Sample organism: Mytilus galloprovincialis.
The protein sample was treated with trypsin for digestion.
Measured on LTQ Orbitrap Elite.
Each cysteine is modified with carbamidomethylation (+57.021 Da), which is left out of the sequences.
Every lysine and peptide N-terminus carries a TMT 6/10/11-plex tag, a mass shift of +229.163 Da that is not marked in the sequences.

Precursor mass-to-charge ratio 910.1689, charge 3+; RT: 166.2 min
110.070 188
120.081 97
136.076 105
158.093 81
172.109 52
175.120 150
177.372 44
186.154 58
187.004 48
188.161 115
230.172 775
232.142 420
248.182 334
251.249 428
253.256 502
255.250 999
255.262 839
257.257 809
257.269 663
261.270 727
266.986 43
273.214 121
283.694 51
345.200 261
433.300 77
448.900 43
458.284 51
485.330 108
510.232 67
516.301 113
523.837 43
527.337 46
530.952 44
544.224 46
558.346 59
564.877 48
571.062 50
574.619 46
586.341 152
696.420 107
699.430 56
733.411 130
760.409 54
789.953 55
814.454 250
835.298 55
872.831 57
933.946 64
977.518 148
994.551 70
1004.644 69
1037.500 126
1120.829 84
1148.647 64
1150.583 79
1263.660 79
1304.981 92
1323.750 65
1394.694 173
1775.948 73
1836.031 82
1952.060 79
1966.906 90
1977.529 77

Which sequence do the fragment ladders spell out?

With m/z 910.1689 and charge 3+, the precursor has a neutral mass of 2727.485 Da.

Stepping through the y ions from the C-terminus, beginning from water plus a proton (19.018):
y1 175.120: +156.102 = R
y2 232.142: +57.022 = G
y4 510.232: +278.090 = possibly D + Y, or F + M, or M + M(+15.99) (order not shown)
y ion 1037.500: +527.268 = an unassigned stretch
y ion 1150.583: +113.083 = L/I
y ion 1263.660: +113.077 = L/I
y ion 1394.694: +131.034 = M
From the last y ion to the intact peptide (MH+): 1333.80 = an unassigned stretch

b ions in order from the N-terminus, measured from a proton (1.007):
b1 345.200: +344.193 = D with the terminal +229.16
b2 458.284: +113.084 = L/I
b3 586.341: +128.057 = Q
b4 699.430: +113.089 = L/I
b5 814.454: +115.024 = D
b6 977.518: +163.064 = Y
b ion 1836.031: +858.513 = an unassigned stretch

b 977.518 plus y 1394.694 differs from the neutral mass plus two protons by 357.29 = K(+229.16)
b 1836.031 plus y 1037.500 differs from the neutral mass plus two protons by 144.03 = an unassigned stretch
b 1836.031 plus y 510.232 differs from the neutral mass plus two protons by 383.24 = an unassigned stretch

These singly charged ions give only part of the sequence: DLQLDYKMLL[144.03][383.24][278.090]GR. Read L as L or I.

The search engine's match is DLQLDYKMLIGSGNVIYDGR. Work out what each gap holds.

GS accounts for the 144.03 gap (calc. 144.053).
GNVI accounts for the 383.24 gap (calc. 383.217).
YD accounts for the 278.090 gap (calc. 278.090).
Calculated mass 2727.467 Da; observed 2727.485 Da.

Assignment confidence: very high
Labelled peaks: 136.076 -> imm(Y), 158.093 -> y1-NH3, 175.120 -> y1, 230.172 -> intact tag, 232.142 -> y2, 345.200 -> b1, 458.284 -> b2, 510.232 -> y4, 558.346 -> a3, 586.341 -> b3, 699.430 -> b4, 733.411 -> b8²⁺, 789.953 -> b9²⁺, 814.454 -> b5, 977.518 -> b6, 1037.500 -> y10, 1150.583 -> y11, 1263.660 -> y12, 1394.694 -> y13, 1836.031 -> b12